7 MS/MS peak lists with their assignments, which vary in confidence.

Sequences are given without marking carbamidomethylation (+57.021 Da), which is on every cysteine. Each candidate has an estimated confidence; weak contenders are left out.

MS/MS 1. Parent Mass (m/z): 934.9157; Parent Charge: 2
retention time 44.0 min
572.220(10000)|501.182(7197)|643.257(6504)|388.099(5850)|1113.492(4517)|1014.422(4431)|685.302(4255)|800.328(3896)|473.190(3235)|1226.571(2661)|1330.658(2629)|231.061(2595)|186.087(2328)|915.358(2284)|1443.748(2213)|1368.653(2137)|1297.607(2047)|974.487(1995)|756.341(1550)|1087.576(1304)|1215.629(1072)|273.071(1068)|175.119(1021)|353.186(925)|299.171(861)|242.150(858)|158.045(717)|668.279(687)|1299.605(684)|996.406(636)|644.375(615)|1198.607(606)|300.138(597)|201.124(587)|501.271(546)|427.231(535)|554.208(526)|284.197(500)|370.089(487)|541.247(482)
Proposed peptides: no peptide assigned

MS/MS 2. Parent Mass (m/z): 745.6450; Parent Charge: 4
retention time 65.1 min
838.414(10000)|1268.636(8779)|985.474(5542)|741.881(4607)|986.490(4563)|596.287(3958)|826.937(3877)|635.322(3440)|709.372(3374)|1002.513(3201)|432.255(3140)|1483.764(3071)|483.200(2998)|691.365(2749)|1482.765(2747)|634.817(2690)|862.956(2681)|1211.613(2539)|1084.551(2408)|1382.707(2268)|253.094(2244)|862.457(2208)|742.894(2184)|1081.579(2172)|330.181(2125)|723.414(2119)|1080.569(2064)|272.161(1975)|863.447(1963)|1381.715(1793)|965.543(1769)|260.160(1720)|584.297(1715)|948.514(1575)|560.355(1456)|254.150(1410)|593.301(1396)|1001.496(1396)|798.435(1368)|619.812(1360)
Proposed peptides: unidentified

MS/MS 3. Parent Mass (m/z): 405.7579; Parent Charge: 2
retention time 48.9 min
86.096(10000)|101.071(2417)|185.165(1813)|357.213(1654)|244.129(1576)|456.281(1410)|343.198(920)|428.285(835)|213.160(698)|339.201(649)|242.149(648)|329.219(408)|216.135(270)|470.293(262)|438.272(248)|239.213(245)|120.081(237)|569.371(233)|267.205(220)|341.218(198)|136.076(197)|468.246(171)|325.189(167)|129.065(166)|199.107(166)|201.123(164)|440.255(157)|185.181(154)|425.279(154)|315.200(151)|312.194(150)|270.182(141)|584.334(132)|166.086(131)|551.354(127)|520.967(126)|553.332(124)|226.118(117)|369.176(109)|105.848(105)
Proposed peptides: no reliable match

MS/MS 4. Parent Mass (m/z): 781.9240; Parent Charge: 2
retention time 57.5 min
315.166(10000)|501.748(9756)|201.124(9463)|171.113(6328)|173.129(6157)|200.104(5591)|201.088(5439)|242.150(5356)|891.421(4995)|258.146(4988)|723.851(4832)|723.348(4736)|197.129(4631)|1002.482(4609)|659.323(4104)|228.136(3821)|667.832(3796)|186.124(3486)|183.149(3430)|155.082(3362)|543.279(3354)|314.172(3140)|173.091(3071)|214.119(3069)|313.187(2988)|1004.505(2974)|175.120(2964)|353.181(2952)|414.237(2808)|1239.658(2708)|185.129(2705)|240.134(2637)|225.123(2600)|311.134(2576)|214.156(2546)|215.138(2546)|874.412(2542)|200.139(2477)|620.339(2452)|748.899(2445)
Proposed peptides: unidentified

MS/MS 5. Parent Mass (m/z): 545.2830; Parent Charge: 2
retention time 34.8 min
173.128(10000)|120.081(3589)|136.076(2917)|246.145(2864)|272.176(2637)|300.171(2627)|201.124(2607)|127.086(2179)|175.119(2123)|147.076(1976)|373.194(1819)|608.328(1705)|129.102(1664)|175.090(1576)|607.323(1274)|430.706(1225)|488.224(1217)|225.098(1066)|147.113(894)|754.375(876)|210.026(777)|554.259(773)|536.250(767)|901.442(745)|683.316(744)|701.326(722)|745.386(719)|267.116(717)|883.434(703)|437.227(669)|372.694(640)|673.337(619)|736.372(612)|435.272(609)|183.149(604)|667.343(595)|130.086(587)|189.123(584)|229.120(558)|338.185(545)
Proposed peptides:
1) SIHSFELEK | 50%
2) something else | 50%
Ion assignments: a2 (173.128), imm F (120.081), b2 (201.124), y1-H2O (129.102), y1 (147.113), b6-H2O (683.316), b6 (701.326), y1-NH3 (130.086), b3 (338.185)

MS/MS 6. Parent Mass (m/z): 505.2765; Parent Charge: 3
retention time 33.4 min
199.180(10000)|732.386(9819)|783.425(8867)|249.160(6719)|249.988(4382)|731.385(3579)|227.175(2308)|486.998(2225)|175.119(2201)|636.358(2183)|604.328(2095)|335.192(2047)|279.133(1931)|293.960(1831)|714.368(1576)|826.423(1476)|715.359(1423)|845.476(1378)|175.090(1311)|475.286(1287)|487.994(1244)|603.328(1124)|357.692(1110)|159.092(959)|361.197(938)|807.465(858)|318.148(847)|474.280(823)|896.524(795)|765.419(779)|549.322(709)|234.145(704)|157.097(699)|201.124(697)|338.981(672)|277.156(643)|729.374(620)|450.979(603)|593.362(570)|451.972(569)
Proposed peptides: no reliable match

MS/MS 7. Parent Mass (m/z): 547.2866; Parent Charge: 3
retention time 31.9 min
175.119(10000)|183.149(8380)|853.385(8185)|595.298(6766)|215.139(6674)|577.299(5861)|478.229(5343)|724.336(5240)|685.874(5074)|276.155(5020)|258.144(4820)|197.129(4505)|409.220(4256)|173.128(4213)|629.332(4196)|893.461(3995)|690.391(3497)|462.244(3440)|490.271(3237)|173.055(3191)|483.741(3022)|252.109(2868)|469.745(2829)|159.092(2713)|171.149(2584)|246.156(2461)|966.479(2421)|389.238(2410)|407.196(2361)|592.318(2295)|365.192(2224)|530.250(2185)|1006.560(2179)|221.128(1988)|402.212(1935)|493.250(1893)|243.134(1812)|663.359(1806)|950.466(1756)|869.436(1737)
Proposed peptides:
1) GLGHQVATDALVAMEK | 99%
Source protein: RNA-splicing ligase RtcB homolog (RTCB, Q9Y3I0)
Ion assignments: y5 (577.299), y4 (478.229), y2 (276.155), y2-H2O (258.144), y12-H2O(2+) (629.332), y3 (407.196), b6 (592.318), b4 (365.192), b5 (493.250), b7 (663.359), b10 (950.466)

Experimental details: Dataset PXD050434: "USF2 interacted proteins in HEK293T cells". Biological source: Homo sapiens. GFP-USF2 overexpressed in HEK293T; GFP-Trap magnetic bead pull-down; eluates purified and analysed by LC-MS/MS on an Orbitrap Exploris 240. Proteolysis: trypsin. Fragmentation: HCD; instrument: Orbitrap Exploris 240.